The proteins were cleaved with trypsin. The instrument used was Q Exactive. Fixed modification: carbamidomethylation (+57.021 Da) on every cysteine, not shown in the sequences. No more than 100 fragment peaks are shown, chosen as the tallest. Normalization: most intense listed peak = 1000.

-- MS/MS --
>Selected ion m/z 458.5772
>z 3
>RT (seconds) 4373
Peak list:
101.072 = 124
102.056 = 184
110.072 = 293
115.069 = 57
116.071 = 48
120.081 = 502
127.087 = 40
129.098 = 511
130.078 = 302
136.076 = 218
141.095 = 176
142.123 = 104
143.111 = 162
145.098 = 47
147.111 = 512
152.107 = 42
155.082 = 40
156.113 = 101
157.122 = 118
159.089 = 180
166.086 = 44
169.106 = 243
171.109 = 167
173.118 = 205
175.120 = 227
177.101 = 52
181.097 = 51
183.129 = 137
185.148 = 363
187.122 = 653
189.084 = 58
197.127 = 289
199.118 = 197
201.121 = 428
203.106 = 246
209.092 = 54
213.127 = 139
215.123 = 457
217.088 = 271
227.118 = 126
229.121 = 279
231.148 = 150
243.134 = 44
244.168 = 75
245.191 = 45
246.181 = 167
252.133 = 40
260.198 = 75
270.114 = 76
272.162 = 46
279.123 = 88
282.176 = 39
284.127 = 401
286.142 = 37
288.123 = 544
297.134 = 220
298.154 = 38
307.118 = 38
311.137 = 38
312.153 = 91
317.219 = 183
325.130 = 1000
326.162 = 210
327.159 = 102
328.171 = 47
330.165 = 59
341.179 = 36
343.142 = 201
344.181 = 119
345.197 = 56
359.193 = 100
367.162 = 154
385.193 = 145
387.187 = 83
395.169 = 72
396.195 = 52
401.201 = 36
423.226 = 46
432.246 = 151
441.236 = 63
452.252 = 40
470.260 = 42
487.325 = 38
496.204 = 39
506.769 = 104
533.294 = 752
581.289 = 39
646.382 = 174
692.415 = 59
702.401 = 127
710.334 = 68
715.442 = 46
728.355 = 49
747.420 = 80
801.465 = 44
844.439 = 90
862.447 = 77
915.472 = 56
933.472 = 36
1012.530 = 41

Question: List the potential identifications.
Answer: LTEPADTITDAVK, probability 99%

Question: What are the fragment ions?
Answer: 102.056: imm. E; 147.111: y1; 197.127: b2-H2O; 246.181: y2; 317.219: y3; 344.181: b3; 423.226: b4-H2O; 432.246: y4; 441.236: b4; 506.769: y10-H2O 2+; 533.294: y5; 646.382: y6; 710.334: b7-H2O; 728.355: b7; 747.420: y7; 844.439: y8-H2O; 862.447: y8; 915.472: y9-H2O; 933.472: y9; 1012.530: y10-H2O

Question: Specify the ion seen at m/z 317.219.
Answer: Ion: y3. m/z: 317.219. Corresponds to the last 3 residues (AVK), charge 1+.